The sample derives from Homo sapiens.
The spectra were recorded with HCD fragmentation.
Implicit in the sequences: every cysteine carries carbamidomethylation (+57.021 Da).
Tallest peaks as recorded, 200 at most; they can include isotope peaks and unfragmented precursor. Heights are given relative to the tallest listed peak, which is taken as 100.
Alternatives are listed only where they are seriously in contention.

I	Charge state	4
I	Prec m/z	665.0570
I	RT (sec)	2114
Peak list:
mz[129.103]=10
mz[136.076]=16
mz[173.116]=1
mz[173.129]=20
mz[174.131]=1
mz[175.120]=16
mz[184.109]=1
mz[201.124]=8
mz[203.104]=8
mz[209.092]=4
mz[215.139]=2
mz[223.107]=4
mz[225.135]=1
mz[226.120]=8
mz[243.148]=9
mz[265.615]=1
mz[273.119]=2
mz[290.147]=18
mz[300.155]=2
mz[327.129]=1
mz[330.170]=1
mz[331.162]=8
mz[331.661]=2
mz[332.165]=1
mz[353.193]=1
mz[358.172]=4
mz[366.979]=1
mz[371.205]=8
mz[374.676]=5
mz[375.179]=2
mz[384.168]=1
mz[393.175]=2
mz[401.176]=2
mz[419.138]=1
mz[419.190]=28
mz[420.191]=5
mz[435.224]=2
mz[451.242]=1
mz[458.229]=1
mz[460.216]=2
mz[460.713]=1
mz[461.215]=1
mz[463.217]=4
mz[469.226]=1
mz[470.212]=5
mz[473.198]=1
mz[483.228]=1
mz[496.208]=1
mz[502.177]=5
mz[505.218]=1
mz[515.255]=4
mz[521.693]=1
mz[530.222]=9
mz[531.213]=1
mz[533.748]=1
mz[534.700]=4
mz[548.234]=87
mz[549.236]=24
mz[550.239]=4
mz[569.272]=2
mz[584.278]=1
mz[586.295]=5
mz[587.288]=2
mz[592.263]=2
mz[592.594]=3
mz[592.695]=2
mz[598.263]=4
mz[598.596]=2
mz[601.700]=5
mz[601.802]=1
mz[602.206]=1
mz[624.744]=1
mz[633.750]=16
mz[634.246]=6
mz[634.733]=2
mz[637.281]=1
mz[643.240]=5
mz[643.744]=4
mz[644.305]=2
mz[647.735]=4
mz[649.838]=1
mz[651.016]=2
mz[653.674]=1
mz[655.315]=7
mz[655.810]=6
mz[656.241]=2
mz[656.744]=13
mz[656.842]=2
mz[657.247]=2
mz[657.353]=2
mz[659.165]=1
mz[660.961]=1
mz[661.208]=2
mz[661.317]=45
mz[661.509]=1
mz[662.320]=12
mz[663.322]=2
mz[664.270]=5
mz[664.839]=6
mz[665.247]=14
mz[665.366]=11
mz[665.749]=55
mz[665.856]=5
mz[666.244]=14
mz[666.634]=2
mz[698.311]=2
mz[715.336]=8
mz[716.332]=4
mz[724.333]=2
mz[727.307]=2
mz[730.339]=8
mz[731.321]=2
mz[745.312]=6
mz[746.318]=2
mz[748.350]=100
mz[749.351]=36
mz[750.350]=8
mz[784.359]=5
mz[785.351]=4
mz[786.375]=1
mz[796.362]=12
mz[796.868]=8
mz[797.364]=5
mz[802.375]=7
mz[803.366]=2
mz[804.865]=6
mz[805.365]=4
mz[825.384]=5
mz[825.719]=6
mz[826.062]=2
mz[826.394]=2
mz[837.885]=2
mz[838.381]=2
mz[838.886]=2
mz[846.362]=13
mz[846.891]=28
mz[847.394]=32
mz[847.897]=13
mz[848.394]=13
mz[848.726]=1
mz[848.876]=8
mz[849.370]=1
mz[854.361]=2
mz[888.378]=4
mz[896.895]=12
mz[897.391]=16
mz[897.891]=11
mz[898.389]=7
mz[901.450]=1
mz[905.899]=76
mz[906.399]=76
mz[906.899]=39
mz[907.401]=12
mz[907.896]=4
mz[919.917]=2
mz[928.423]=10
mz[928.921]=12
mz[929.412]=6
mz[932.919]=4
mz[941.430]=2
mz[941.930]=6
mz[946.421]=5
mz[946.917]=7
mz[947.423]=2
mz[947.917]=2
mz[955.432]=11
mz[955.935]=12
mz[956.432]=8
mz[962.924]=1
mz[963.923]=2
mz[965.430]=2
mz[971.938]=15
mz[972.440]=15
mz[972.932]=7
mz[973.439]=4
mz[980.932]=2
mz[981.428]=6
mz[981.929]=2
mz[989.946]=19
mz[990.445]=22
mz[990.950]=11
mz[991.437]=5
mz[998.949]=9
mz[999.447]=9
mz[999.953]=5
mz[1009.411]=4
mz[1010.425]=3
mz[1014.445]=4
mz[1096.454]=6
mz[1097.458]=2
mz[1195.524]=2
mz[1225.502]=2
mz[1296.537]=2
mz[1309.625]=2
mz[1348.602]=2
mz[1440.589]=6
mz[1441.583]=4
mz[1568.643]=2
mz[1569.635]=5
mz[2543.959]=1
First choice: VRQ[Deamidated]GSADSYTSRPSDSDVSLEEDR
Posterior probability: 99%
PTMs: deamidation on Q3; Chemical formula: C106H169N33O47; Theoretical neutral mass: 2656.1849 Da; Share of listed intensity explained: 69%; Cleavages seen: 13 of 23; From protein: Voltage-dependent L-type calcium channel subunit beta-2 (CACNB2, Q08289); Protein positions: 69-92; Residues whose order the peaks leave open: V1-D7, S11-R12, P13-D15, S16-D17
Interpreted peaks: Imm-Y = 136.076, SL-CO internal = 173.129, SL-CO internal M+1 = 174.131, y1 = 175.120, b3-H2O^2+ = 184.109, SL internal = 201.124, y4-H2O^2+ = 265.615, y2-NH3 = 273.119, y2 = 290.147, y5^2+ = 331.162, y5^2+ M+1 = 331.661, y5^2+ M+2 = 332.165, b7^2+ = 358.172, y6^2+ = 374.676, y6^2+ M+1 = 375.179, b8-NH3^2+ = 393.175, y3-H2O = 401.176, y3 = 419.190, y3 M+1 = 420.191, PSDSD internal = 502.177, y4-H2O = 530.222, b10^2+ = 533.748, y4 = 548.234, y4 M+1 = 549.236, y4 M+2 = 550.239, b12^2+ = 655.315, y5 = 661.317, y5 M+1 = 662.320, y5 M+2 = 663.322, b7-NH3 = 698.311, b7 = 715.336, y6-H2O = 730.339, y6-NH3 = 731.321, y6 = 748.350, y6 M+1 = 749.351, y6 M+2 = 750.350, b8-H2O = 784.359, b8-NH3 = 785.351, y14^2+ = 796.362, y14^2+ M+1 = 796.868, y14^2+ M+2 = 797.364, b8 = 802.375, b15^2+ = 804.865, b15^2+ M+1 = 805.365, y15-H2O^2+ = 837.885, y15-H2O^2+ M+1 = 838.381, y15-H2O^2+ M+2 = 838.886, y15^2+ = 846.891, y15^2+ M+1 = 847.394, y15^2+ M+2 = 847.897, y15^2+ M+3 = 848.394, b17-H2O^2+ = 896.895, b17-NH3^2+ = 897.391, b17-NH3^2+ M+1 = 897.891, b17-NH3^2+ M+2 = 898.389, b17^2+ = 905.899, b17^2+ M+1 = 906.399, b17^2+ M+2 = 906.899, b17^2+ M+3 = 907.401, y16-NH3^2+ = 919.917, y16^2+ = 928.423, y16^2+ M+1 = 928.921, b18-H2O^2+ = 946.421, b18-NH3^2+ = 946.917, b18-NH3^2+ M+1 = 947.423, b18-NH3^2+ M+2 = 947.917, b18^2+ = 955.432, b18^2+ M+1 = 955.935, b18^2+ M+2 = 956.432, y17-H2O^2+ = 962.924, b9 = 965.430, y17^2+ = 971.938, y17^2+ M+1 = 972.440, b19-H2O^2+ = 989.946, b19-H2O^2+ M+1 = 990.445, b19-H2O^2+ M+2 = 990.950, b19^2+ = 998.949, b19^2+ M+1 = 999.447, b19^2+ M+2 = 999.953, b12 = 1309.625, y12 = 1348.602